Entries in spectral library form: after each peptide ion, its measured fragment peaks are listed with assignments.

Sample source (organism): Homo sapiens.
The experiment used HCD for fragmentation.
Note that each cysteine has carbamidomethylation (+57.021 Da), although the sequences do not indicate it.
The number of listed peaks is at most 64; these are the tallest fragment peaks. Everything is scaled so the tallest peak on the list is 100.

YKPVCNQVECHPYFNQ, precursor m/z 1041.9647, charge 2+
101.060	11	?
110.071	7	immonium H
113.060	27	?
119.070	12	?
120.080	7	immonium F
129.055	45	?
129.102	84	?
131.070	100	?
136.075	6	immonium Y
147.076	9	y1
149.081	83	?
167.091	15	?
169.085	7	?
169.133	20	?
187.096	17	?
197.128	12	?
203.091	6	?
205.106	38	?
223.117	36	?
233.128	6	?
241.128	19	?
244.091	5	y2-NH3
247.144	7	?
261.120	23	y2
279.143	19	?
292.164	16	b2
297.154	23	?
315.165	16	?
353.179	11	?
353.218	9	?
357.159	13	?
371.191	9	?
389.203	8	?
408.189	14	y3
409.198	6	?
427.215	7	?
429.279	6	?
445.221	5	?
463.236	6	?
519.265	4	?
522.232	8	?
543.290	8	?
562.733	5	?
582.231	6	?
599.256	9	?
668.302	33	y5
669.296	12	?
703.357	5	?
823.345	6	?
823.842	7	?
896.381	15	y14²⁺
901.494	8	?
965.384	4	y7
1033.455	7	p-NH3²⁺
1094.425	6	y8
1096.449	6	?
1124.462	11	?
1125.445	6	?
1193.490	6	y9
1415.606	7	b11
1435.578	7	y11
1522.728	4	?
1596.617	8	?
1792.740	7	?
Confidence in the match: high, 99%